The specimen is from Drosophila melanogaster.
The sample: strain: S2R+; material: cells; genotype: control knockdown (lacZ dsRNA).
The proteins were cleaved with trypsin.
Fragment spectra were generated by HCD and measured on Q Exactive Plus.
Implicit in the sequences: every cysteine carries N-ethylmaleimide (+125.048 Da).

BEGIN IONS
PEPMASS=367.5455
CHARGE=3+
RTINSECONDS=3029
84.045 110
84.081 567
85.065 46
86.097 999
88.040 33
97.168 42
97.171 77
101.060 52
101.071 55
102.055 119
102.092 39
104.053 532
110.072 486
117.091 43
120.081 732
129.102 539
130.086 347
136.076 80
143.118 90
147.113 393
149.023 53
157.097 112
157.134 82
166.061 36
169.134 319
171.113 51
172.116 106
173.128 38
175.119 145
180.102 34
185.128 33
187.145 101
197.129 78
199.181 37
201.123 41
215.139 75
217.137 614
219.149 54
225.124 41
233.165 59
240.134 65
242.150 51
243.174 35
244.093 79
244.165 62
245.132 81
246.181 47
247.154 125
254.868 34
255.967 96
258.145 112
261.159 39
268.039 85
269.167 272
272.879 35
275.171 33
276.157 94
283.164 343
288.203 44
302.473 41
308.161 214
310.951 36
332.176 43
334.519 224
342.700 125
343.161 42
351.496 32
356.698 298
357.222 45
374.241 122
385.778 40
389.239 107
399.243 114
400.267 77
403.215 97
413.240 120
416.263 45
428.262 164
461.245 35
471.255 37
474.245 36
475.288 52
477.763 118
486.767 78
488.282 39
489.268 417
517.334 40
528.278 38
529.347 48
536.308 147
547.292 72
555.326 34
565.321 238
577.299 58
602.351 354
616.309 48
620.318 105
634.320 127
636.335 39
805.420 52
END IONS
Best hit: TRVAHFLEK [98%]
Theoretical neutral mass: 1099.6138 Da
Mass error: +0.8 ppm
Explained intensity: 46%
Backbone bonds with an ion: 6 of 8
Source protein: Coatomer subunit beta' (beta'COP, O62621)
Organism: Drosophila melanogaster
Measured neutral mass: 1099.615 Da
Marked peaks: 147.113: y1, 276.157: y2, 389.239: y3, 536.308: y4, 357.222: b3, 428.262: b4, 565.321: b5, 283.164: b5^2, 356.698: b6^2, 413.240: b7^2, 477.763: b8^2, 129.102: y1-18, 130.086: y1-17, 258.145: y2-18, 400.267: a4, 84.045: E-18 immonium, 84.081: K-17 immonium, 86.097: L/I immonium, 102.055: E immonium, 110.072: H immonium, 120.081: F immonium